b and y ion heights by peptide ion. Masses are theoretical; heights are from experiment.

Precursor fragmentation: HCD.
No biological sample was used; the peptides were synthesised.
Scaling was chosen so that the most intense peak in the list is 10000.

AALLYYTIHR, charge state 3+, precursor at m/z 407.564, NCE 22
143.08 | 4600 (b2)
175.12 | 800 (y1)
256.17 | 2300 (b3)
263.66 | 400 (y4²⁺)
312.18 | 1400 (y2)
345.19 | 1700 (y5²⁺)
369.25 | 200 (b4)
425.26 | 1500 (y3)
426.72 | 10000 (y6²⁺)
483.26 | 9102 (y7²⁺)
526.31 | 4800 (y4)
539.81 | 8901 (y8²⁺)
575.32 | 2700 (y9²⁺)
689.37 | 6802 (y5)
852.44 | 6699 (y6)
965.52 | 900 (y7)

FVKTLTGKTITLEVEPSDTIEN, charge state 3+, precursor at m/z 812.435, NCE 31
133.06 | 5161 (y1)
247.14 | 2419 (b2)
262.10 | 5645 (y2)
375.19 | 645 (y3)
375.24 | 1290 (b3)
438.27 | 161 (b8²⁺)
476.29 | 1936 (b4)
488.79 | 484 (b9²⁺)
545.34 | 806 (b10²⁺)
589.37 | 2097 (b5)
595.86 | 968 (b11²⁺)
652.40 | 1774 (b12²⁺)
690.42 | 2419 (b6)
716.92 | 5161 (b13²⁺)
747.44 | 645 (b7)
766.46 | 5645 (b14²⁺)
775.35 | 2097 (y7)
830.98 | 10000 (b15²⁺)
875.53 | 1129 (b8)
879.51 | 484 (b16²⁺)
904.39 | 323 (y8)
923.02 | 645 (b17²⁺)
976.58 | 484 (b9)
980.54 | 2581 (b18²⁺)
1031.06 | 2581 (b19²⁺)
1087.60 | 323 (b20²⁺)
1089.67 | 1129 (b10)
1190.71 | 806 (b11)
1303.80 | 1451 (b12)
1432.84 | 1613 (b13)
1531.91 | 1451 (b14)
1660.95 | 3225 (b15)

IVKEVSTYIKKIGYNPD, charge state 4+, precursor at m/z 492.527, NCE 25
134.04 | 600 (y1)
213.16 | 1000 (b2)
231.10 | 10000 (y2)
328.70 | 200 (b6²⁺)
379.23 | 300 (b7²⁺)
460.76 | 700 (b8²⁺)
470.30 | 300 (b4)
517.30 | 400 (b9²⁺)
524.30 | 200 (y9²⁺)
541.66 | 400 (b14³⁺)
569.37 | 400 (b5)
579.67 | 3999 (b15³⁺)
585.65 | 1200 (y15³⁺)
605.83 | 500 (y10²⁺)
612.02 | 400 (b16³⁺)
618.67 | 2100 (y16³⁺)
656.35 | 700 (y11²⁺)
699.87 | 700 (y12²⁺)
730.45 | 200 (b13²⁺)
749.40 | 200 (y13²⁺)
757.45 | 800 (b7)
811.98 | 1000 (b14²⁺)
813.92 | 500 (y14²⁺)
920.51 | 800 (b8)

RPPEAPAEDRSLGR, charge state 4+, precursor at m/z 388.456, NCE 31
175.12 | 1300 (y1)
176.11 | 300 (b3²⁺)
232.14 | 200 (y2)
240.63 | 200 (b4²⁺)
254.16 | 2200 (b2)
276.15 | 200 (b5²⁺)
294.68 | 1300 (y5²⁺)
324.68 | 200 (b6²⁺)
334.18 | 2700 (y9³⁺)
345.22 | 200 (y3)
351.21 | 100 (b3)
352.20 | 1500 (y6²⁺)
360.20 | 200 (b7²⁺)
416.72 | 1600 (y7²⁺)
432.26 | 400 (y4)
452.24 | 6299 (y8²⁺)
480.26 | 5801 (b4)
500.76 | 10000 (y9²⁺)
536.28 | 1300 (y10²⁺)
551.29 | 1801 (b5)
600.80 | 200 (y11²⁺)
649.33 | 200 (y12²⁺)

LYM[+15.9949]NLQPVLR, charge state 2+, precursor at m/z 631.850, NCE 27
175.12 | 1100 (y1)
277.15 | 1500 (b2)
288.20 | 900 (y2)
387.27 | 200 (y3)
424.19 | 1400 (b3)
484.32 | 10000 (y4)
493.78 | 2900 (y8²⁺)
538.23 | 1100 (b4)
575.31 | 2100 (y9²⁺)
612.38 | 5898 (y5)
651.32 | 1500 (b5)
725.47 | 1899 (y6)
779.38 | 800 (b6)
839.51 | 5000 (y7)
975.50 | 200 (b8)
986.55 | 3601 (y8)
1088.58 | 100 (b9)
1149.61 | 300 (y9)

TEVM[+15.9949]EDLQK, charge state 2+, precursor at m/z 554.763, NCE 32
147.11 | 1600 (y1)
231.10 | 10000 (b2)
275.17 | 1000 (y2)
330.17 | 1100 (b3)
388.26 | 1300 (y3)
390.18 | 600 (y6²⁺)
439.72 | 2400 (y7²⁺)
477.20 | 500 (b4)
503.28 | 1300 (y4)
632.33 | 2700 (y5)
721.27 | 300 (b6)
779.36 | 4700 (y6)
878.43 | 5200 (y7)
1007.47 | 400 (y8)

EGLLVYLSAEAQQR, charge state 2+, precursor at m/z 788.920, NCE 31
175.12 | 1200 (y1)
187.07 | 1300 (b2)
300.16 | 4099 (b3)
303.18 | 400 (y2)
413.24 | 1899 (b4)
431.24 | 500 (y3)
502.27 | 1300 (y4)
512.31 | 800 (b5)
631.32 | 1200 (y5)
675.37 | 400 (b6)
702.35 | 1700 (y6)
789.38 | 10000 (y7)
902.47 | 4199 (y8)
1065.53 | 9199 (y9)
1164.60 | 3101 (y10)
1277.68 | 800 (y11)

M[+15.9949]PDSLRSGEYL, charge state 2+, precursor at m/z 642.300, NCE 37
132.10 | 3635 (y1)
245.10 | 1455 (b2)
295.17 | 4182 (y2)
360.12 | 545 (b3)
447.15 | 364 (b4)
495.22 | 909 (b9²⁺)
568.78 | 1091 (y10²⁺)
576.75 | 182 (b10²⁺)
716.34 | 364 (b6)
724.36 | 2363 (y6)
837.45 | 2363 (y7)
860.39 | 364 (b8)
924.48 | 10000 (y8)
989.44 | 3091 (b9)
1039.51 | 7637 (y9)
1136.56 | 6729 (y10)
1152.50 | 364 (b10)

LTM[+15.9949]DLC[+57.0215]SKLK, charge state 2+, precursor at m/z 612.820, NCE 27
147.11 | 1500 (y1)
215.14 | 2300 (b2)
260.20 | 1100 (y2)
362.17 | 200 (b3)
388.29 | 300 (y3)
475.32 | 1000 (y4)
477.20 | 1200 (b4)
505.75 | 6802 (y8²⁺)
539.77 | 200 (b9²⁺)
556.28 | 10000 (y9²⁺)
590.29 | 500 (b5)
635.35 | 2300 (y5)
748.44 | 1700 (y6)
750.32 | 200 (b6)
837.35 | 200 (b7)
863.47 | 3301 (y7)
965.44 | 500 (b8)
1010.50 | 3799 (y8)
1078.53 | 1100 (b9)
1111.55 | 700 (y9)

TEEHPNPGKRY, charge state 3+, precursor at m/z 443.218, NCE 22
231.10 | 2666 (b2)
310.68 | 1333 (y5²⁺)
354.65 | 1333 (b6²⁺)
416.23 | 4666 (y7²⁺)
484.76 | 2666 (y8²⁺)
497.20 | 1333 (b4)
549.28 | 10000 (y9²⁺)
613.80 | 3333 (y10²⁺)
620.35 | 2000 (y5)
831.45 | 1333 (y7)

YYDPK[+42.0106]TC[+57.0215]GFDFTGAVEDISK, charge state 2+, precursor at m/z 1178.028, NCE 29
147.11 | 300 (y1)
234.14 | 1899 (y2)
327.13 | 200 (b2)
347.23 | 900 (y3)
442.16 | 1000 (b3)
462.26 | 1200 (y4)
591.30 | 1801 (y5)
690.37 | 1500 (y6)
709.32 | 700 (b5)
761.40 | 300 (y7)
810.37 | 300 (b6)
818.43 | 1899 (y8)
908.92 | 400 (y16²⁺)
919.47 | 1500 (y9)
957.45 | 10000 (y17²⁺)
970.40 | 800 (b7)
1014.96 | 400 (y18²⁺)
1066.54 | 1500 (y10)
1181.57 | 2200 (y11)
1328.64 | 800 (y12)
1385.66 | 2000 (y13)
1545.69 | 1700 (y14)
1646.74 | 2800 (y15)